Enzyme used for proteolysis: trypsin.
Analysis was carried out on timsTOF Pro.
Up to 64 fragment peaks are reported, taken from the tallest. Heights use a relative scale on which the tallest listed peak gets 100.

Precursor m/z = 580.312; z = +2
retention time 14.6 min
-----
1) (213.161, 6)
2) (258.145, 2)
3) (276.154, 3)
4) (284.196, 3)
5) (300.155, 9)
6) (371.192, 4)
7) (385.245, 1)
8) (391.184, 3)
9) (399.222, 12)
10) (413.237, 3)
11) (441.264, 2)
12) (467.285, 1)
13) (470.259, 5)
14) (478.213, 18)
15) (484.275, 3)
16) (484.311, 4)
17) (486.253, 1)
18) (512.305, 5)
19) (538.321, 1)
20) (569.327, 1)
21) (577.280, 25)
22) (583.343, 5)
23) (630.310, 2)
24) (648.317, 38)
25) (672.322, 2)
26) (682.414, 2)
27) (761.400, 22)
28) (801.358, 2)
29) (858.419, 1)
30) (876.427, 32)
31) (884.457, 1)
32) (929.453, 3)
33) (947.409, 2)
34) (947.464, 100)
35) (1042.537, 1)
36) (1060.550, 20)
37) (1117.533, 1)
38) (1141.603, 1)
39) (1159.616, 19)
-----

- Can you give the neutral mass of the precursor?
  1158.609 Da; that is (m/z − 1.00728) times 2.

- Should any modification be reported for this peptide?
  No, nothing to report.

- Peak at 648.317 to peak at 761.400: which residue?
  Gap of 113.083 observed, consistent with residue mass 113.084 for leucine or isoleucine (L/I).

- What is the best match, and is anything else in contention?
  VLADLAVSDEK
Confidence in the match: very high, 99%

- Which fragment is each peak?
  y2 = 276.15 | y3 = 391.18 | y4 = 478.21 | y5 = 577.28 | y6 = 648.32 | y7 = 761.40 | y8 = 876.43 | y9 = 947.46 | y10 = 1060.55 | b2 = 213.16 | b3 = 284.20 | b4 = 399.22 | b5 = 512.31 | b6 = 583.34 | b7 = 682.41 | y2-H2O = 258.15 | y6-H2O = 630.31 | y8-H2O = 858.42 | y9-H2O = 929.45 | y10-H2O = 1042.54 | a5 = 484.31 | prec = 1159.62 | int(LAD) = 300.16 | int(ADLA) = 371.19 | int(LADL) = 413.24

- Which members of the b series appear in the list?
  b2, b3, b4, b5, b6 and b7.

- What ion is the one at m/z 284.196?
  m/z 284.196: b3, the first 3 residues (VLA), charge 1+.